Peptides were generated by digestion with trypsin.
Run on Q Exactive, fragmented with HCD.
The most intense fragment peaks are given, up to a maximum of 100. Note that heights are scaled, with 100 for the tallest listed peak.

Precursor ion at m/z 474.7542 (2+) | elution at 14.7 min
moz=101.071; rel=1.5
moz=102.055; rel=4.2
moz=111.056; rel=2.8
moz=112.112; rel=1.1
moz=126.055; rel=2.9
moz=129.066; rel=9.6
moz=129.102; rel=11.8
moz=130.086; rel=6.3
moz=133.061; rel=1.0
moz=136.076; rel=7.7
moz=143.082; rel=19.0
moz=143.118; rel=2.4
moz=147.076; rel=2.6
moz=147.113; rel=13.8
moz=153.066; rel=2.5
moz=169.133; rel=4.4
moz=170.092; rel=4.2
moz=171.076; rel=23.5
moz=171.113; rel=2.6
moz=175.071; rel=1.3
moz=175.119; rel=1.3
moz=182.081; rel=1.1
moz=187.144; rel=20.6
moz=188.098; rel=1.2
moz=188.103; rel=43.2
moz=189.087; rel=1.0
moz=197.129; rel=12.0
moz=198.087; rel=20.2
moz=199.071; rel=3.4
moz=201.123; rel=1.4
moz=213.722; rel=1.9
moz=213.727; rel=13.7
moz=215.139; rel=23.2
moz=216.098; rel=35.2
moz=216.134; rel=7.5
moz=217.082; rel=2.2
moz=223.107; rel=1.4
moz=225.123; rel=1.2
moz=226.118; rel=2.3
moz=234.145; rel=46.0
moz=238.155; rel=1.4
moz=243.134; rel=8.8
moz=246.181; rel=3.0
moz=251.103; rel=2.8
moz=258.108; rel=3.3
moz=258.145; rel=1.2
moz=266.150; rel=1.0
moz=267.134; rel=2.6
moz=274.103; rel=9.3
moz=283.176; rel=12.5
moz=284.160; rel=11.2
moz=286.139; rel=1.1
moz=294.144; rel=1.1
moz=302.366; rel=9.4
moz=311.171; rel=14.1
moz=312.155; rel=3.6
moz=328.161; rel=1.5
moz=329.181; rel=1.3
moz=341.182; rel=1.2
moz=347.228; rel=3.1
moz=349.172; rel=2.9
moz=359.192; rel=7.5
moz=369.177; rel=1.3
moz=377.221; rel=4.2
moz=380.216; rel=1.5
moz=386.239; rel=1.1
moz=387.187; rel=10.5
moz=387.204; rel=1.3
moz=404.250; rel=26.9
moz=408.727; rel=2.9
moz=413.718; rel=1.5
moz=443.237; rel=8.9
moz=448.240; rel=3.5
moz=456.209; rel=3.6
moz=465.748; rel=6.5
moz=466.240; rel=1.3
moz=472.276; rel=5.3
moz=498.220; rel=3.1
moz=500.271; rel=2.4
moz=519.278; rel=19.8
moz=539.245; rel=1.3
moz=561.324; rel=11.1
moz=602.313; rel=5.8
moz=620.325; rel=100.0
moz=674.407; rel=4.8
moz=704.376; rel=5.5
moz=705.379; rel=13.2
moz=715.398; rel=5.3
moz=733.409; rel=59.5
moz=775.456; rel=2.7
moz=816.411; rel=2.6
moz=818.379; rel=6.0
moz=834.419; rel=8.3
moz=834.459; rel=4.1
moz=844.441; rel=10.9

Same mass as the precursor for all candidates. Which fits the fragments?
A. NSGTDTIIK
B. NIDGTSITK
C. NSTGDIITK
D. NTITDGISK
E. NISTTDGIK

Pick D, NTITDGISK. The counts of b and y ions that match are 2 for A, 2 for B, 2 for C, 10 for D and 2 for E.

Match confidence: high
Fragment matches:
* 129.10 = y1-H2O
* 130.09 = y1-NH3
* 143.12 = internal GI-CO
* 147.11 = y1
* 171.11 = internal GI
* 187.14 = internal TI-CO
* 188.10 = a2
* 189.09 = internal TD-CO
* 197.13 = internal TI-H2O
* 198.09 = b2-H2O
* 199.07 = b2-NH3
* 201.12 = internal IS
* 215.14 = internal TI
* 216.10 = b2
* 216.13 = y2-H2O
* 217.08 = internal TD
* 234.15 = y2
* 258.15 = internal GIS
* 274.10 = internal TDG
* 286.14 = internal DGI
* 311.17 = b3-H2O
* 312.16 = b3-NH3
* 329.18 = b3
* 347.23 = y3
* 386.24 = y4-H2O
* 387.19 = internal ITDG
* 404.25 = y4
* 408.73 = y8-H2O²⁺
* 465.75 = precursor-H2O²⁺
* 466.24 = precursor-NH3²⁺
* 519.28 = y5
* 602.31 = y6-H2O
* 620.33 = y6
* 715.40 = y7-H2O
* 733.41 = y7
* 834.46 = y8